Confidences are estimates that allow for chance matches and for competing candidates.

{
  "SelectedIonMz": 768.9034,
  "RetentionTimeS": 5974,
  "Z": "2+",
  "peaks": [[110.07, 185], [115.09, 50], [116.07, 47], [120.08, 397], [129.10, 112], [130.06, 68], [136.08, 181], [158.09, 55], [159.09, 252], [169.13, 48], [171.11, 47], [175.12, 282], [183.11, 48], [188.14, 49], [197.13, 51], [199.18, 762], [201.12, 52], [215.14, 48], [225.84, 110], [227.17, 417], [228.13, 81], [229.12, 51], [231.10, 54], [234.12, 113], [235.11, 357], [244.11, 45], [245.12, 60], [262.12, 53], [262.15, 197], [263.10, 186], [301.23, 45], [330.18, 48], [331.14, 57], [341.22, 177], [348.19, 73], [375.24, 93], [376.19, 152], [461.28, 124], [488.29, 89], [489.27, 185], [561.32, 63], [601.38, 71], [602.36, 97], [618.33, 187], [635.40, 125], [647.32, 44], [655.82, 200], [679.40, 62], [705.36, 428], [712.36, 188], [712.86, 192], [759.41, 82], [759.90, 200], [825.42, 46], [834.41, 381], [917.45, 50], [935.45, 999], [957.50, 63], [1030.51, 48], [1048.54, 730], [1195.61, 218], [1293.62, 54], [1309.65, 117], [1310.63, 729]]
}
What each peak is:
175.12,y1 +R
262.15,y2 +S
618.33,y5 +GWI
705.36,y6 +S
834.41,y7 +E
935.45,y8 +T
1048.54,y9 +L
1195.61,y10 +F
1310.63,y11 +N[Deamidated]
655.82,y11++
712.36,y12++ +L
227.17,b2 +IL
489.27,b4 +N[Deamidated]F
602.36,b5 +L
158.09,y1-NH3
245.12,y2-NH3
917.45,y8-H2O
199.18,a2
461.28,a4
759.90,parent-H2O++
183.11,int. IS-H2O
197.13,int. LT-H2O
201.12,int. IS
215.14,int. LT
229.12,int. LN[Deamidated]
231.10,int. TE
235.11,int. N[Deamidated]F-CO
244.11,int. GW
263.10,int. N[Deamidated]F
331.14,int. SGW
376.19,int. LN[Deamidated]F
120.08,immonium F
159.09,immonium W
712.86,y12++ isotope
Top hit: ILN[Deamidated]FLTESGWISR - very likely, 95%
PTMs: deamidation on N3; Molecular formula: C71H109N17O21; Precursor error: -4.0 ppm; Bond coverage: 10 of 12; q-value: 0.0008; Neutral mass: 1535.792 Da

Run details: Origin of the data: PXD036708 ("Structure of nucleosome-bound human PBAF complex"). Organism: Homo sapiens. Sample details: strain: Expi293F; material: purified recombinant PBAF complex bound to acetylated nucleosome; treatment: DSS cross-linking with ADP-BeF3. Protease for the digest: trypsin. Acquisition: HCD on Q Exactive.